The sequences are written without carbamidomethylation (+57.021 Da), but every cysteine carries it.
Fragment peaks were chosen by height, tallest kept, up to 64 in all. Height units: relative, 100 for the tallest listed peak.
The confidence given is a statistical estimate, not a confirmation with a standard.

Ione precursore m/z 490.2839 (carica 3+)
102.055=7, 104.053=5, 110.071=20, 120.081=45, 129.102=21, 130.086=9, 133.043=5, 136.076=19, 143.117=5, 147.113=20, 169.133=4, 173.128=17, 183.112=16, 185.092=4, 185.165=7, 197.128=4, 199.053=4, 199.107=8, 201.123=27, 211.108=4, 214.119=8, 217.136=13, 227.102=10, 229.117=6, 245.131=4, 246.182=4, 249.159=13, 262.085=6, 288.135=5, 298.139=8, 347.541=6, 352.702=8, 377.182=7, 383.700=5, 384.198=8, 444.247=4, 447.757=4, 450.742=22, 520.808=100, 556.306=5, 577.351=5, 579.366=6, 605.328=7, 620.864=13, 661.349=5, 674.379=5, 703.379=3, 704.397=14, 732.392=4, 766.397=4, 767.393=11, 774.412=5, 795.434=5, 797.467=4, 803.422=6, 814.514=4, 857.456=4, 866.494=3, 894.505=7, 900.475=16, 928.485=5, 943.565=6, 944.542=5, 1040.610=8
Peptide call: EVSLPEELRGIVK
Probability: 99%
Elemental formula: C65H113N17O21 | Theoretical neutral mass: 1467.8297 Da | Precursor error: +0.1 ppm | Share of listed intensity explained: 37% | Cleavages seen: 7 of 12 | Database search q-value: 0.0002 | Species: Bacteroides intestinalis | Measured neutral mass: 1467.830 Da
Ion assignments:
102.055=7 <a1>, 104.053=5 <unknown>, 110.071=20 <unknown>, 120.081=45 <unknown>, 129.102=21 <y1-18>, 130.086=9 <y1-17>, 133.043=5 <unknown>, 136.076=19 <unknown>, 143.117=5 <unknown>, 147.113=20 <y1>, 169.133=4 <unknown>, 173.128=17 <unknown>, 183.112=16 <unknown>, 185.092=4 <unknown>, 185.165=7 <unknown>, 197.128=4 <unknown>, 199.053=4 <unknown>, 199.107=8 <unknown>, 201.123=27 <a2>, 211.108=4 <b2-18>, 214.119=8 <unknown>, 217.136=13 <unknown>, 227.102=10 <unknown>, 229.117=6 <b2>, 245.131=4 <unknown>, 246.182=4 <y2>, 249.159=13 <unknown>, 262.085=6 <unknown>, 288.135=5 <unknown>, 298.139=8 <b3-18>, 347.541=6 <unknown>, 352.702=8 <unknown>, 377.182=7 <unknown>, 383.700=5 <unknown>, 384.198=8 <unknown>, 444.247=4 <unknown>, 447.757=4 <unknown>, 450.742=22 <unknown>, 520.808=100 <y9^2>, 556.306=5 <unknown>, 577.351=5 <y10^2>, 579.366=6 <unknown>, 605.328=7 <unknown>, 620.864=13 <y11^2>, 661.349=5 <unknown>, 674.379=5 <unknown>, 703.379=3 <unknown>, 704.397=14 <unknown>, 732.392=4 <unknown>, 766.397=4 <unknown>, 767.393=11 <unknown>, 774.412=5 <unknown>, 795.434=5 <unknown>, 797.467=4 <unknown>, 803.422=6 <unknown>, 814.514=4 <y7>, 857.456=4 <unknown>, 866.494=3 <unknown>, 894.505=7 <unknown>, 900.475=16 <unknown>, 928.485=5 <unknown>, 943.565=6 <y8>, 944.542=5 <unknown>, 1040.610=8 <y9>

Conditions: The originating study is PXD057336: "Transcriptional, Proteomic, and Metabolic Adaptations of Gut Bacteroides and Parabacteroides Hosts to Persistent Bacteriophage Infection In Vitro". Protease for the digest: trypsin. Peptides were fragmented with HCD and the spectra were recorded on Orbitrap Exploris 480.